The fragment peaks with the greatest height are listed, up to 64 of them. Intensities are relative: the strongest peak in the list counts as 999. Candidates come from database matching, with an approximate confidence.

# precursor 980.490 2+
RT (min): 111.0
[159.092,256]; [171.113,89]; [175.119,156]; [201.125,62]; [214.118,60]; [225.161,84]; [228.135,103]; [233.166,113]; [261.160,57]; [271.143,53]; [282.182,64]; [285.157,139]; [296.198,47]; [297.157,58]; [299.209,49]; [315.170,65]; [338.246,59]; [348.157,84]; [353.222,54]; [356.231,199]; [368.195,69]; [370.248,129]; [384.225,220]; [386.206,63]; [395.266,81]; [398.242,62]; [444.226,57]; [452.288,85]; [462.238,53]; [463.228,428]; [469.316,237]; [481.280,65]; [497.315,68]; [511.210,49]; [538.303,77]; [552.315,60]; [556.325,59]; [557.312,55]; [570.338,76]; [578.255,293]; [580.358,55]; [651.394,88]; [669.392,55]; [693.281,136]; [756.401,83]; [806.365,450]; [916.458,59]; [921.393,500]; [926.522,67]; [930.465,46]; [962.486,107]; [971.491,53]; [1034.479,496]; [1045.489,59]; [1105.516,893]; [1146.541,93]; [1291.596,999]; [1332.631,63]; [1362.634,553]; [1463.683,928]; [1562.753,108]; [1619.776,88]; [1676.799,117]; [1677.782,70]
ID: LGLGGVTAWAIDLDDSSNR, 0.99
Mods: none
Molecular formula: C84H134N24O30
Calculated mass: 1958.9698 Da
Explained intensity: 74%
Bond coverage: 15 of 18
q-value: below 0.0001
Protein match: Chitinase-related protein 1 (BmChiR1, Q9BLI6)
Measured neutral mass: 1958.965 Da
Stretches of unproven order: L1-G2, S16-N18
Peak labels: 159.092 immonium W; 171.113 b2; 175.119 y1; 201.125 internal-VT; 214.118 internal-GGV; 228.135 internal-GLG; 285.157 internal-GLGG; 315.170 internal-GGVT; 370.248 a5; 398.242 b5; 463.228 y4; 469.316 a6; 497.315 b6; 578.255 y5; 669.392 b8; 693.281 y6; 806.365 y7; 921.393 y8; 926.522 b10; 971.491 precursor-H2O++; 1034.479 y9; 1105.516 y10; 1291.596 y11; 1362.634 y12; 1463.683 y13; 1562.753 y14; 1619.776 y15; 1676.799 y16

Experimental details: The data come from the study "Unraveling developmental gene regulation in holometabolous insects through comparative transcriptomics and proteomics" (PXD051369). The sample was taken from Bombyx mori. Sample conditions: material: whole animal; time: pupa, day 3 post-pupation; stage: pupa. The proteins were cleaved with trypsin. Mass spectrometer Orbitrap Exploris 480, fragmentation HCD.